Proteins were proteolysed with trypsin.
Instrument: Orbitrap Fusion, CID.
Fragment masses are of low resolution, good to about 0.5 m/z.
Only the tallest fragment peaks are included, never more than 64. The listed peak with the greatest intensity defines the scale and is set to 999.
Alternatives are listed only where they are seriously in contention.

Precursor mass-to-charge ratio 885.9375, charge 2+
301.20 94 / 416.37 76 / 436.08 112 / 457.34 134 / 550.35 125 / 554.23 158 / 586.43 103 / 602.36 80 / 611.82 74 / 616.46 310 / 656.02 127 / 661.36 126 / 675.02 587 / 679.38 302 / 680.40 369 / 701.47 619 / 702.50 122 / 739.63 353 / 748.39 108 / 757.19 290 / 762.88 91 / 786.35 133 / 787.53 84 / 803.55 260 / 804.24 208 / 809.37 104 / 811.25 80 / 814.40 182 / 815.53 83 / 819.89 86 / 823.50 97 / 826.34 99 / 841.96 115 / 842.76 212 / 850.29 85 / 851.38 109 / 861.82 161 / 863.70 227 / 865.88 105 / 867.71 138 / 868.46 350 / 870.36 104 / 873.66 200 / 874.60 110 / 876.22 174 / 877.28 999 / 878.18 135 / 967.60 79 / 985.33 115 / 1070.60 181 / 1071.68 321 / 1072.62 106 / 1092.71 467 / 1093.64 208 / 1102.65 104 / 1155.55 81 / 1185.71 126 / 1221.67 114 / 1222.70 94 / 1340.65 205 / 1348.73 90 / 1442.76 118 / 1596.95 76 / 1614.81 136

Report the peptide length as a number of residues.
Its length is 12 residues.

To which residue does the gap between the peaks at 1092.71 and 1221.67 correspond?
A difference of 128.96 is observed; it matches glutamate (E), residue mass 129.04.

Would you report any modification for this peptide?
The answer is yes: a TMT 6/10/11-plex tag on the N-terminus.

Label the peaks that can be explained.
550.35 -> y4, 679.38 -> y5 +E, 1070.60 -> y8 +IYD, 1185.71 -> y9 +D, 1442.76 -> y11 +QE, 457.34 -> b2 +[+229.1629]-VQ, 586.43 -> b3 +E, 701.47 -> b4 +D, 814.40 -> b5 +I, 1092.71 -> b7 +YD, 1221.67 -> b8 +E, 1596.95 -> b11 +FVE, 661.36 -> y5-H2O, 301.20 -> a1, 877.28 -> parent-H2O 2+, 702.50 -> b4 isotope, 815.53 -> b5 isotope, 1093.64 -> b7 isotope, 1222.70 -> b8 isotope

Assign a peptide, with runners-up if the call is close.
1. [+229.1629]-VQEDIYDEFVER: confident, 99%

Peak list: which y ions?
y4, y5, y8, y9 and y11.